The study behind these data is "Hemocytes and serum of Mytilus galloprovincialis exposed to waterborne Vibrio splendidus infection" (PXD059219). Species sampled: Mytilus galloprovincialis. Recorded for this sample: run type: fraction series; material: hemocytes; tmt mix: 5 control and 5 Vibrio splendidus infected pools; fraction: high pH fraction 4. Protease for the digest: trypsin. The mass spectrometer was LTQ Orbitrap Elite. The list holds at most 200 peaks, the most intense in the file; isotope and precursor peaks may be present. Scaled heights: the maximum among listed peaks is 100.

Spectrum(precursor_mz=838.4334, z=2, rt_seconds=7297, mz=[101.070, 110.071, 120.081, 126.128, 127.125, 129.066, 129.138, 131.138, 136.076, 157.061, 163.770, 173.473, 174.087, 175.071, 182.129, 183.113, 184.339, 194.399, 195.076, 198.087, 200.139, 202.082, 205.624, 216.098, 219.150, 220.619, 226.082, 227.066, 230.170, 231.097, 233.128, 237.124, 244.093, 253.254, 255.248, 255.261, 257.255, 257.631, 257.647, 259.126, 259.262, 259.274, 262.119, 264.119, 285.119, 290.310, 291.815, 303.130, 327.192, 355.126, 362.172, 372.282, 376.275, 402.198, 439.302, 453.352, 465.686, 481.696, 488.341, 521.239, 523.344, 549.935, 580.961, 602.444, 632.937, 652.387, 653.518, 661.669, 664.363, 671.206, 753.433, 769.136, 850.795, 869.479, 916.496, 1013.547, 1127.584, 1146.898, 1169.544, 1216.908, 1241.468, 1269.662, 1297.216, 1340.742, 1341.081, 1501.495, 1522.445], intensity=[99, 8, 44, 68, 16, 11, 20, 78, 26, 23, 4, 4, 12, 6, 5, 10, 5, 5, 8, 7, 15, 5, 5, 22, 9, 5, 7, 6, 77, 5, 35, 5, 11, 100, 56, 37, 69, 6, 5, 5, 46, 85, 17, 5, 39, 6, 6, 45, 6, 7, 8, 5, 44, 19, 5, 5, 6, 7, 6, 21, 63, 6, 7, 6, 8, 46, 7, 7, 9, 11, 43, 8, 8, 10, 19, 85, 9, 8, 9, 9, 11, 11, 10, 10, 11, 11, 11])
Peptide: SSQVFNPYTEFK[TMT6plex] [99%]
Chemical formula: C75[13C]4H115N16[15N]O23 | Theoretical neutral mass: 1674.8456 Da | Precursor error: +3.9 ppm | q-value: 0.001 | Protein: EF-hand domain-containing protein (MGAL_10B077329, A0A8B6CPK8) | Neutral mass: 1674.852 Da | Residues whose order the peaks leave open: none
Ions assigned:
ion	m/z
immonium Q	101.070
y6+	1013.547
reporter ion	131.138
whole tag	230.170
reporter ion	126.128
y2+	523.344
y3+	652.387
b3+	303.130
immonium F	120.081
y1+	376.275
y4+	753.433
b3-H2O+	285.119
immonium Y	136.076
b2-H2O+	157.061
reporter ion	129.138
b4+	402.198
y5+	916.496
reporter ion	127.125
y7+	1127.584
int(PYT)	362.172
b2+	175.071